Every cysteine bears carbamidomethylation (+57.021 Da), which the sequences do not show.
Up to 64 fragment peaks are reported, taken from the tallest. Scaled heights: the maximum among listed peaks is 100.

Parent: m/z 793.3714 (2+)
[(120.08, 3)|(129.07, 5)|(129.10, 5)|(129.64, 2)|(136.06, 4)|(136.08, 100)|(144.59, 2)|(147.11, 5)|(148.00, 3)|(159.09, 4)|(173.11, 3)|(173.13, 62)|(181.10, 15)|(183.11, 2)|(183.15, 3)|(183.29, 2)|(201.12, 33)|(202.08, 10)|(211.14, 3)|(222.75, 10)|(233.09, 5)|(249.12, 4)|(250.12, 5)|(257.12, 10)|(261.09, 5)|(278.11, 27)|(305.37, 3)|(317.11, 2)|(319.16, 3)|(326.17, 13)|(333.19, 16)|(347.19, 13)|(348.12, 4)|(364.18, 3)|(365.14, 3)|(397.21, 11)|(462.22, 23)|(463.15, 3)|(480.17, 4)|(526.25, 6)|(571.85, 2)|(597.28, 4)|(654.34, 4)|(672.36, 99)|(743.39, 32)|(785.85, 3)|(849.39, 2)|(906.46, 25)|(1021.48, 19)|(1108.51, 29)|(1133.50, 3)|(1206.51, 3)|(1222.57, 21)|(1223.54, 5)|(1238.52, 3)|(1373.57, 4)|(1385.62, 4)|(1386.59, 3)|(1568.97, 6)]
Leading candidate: SLYNSDYAPIDAEK, probability 99%
PTMs: none
Calculated mass: 1584.7308 Da
Precursor error: -1.6 ppm
Intensity explained: 79%
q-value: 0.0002
Protein: Homoserine dehydrogenase (BJF96_g3036, A0A2J8CAD4)
Position in protein: 49-62
Protein's organism: Verticillium dahliae
Explained peaks: 129.10 -> y1-H2O+, 136.08 -> immonium Y, 147.11 -> y1+, 173.13 -> a2+, 183.11 -> b2-H2O+, 183.15 -> PI-CO internal, 201.12 -> b2+, 202.08 -> NS internal, 211.14 -> PI internal, 250.12 -> YN-CO internal, 278.11 -> YN internal, 317.11 -> NSD internal, 326.17 -> PID internal, 347.19 -> y3+, 364.18 -> b3+, 365.14 -> YNS internal, 397.21 -> APID internal, 462.22 -> y4+, 480.17 -> YNSD internal, 654.34 -> y6-H2O+, 672.36 -> y6+, 743.39 -> y7+, 906.46 -> y8+, 1021.48 -> y9+, 1108.51 -> y10+, 1222.57 -> y11+, 1385.62 -> y12+

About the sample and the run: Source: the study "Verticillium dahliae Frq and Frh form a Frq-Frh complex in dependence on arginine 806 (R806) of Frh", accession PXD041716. Species sampled: Verticillium dahliae JR2. Proteins were cut into peptides with trypsin. Spectra from Q Exactive HF. Fragment peaks have been charge-reduced to 1+ wherever their charge could be determined.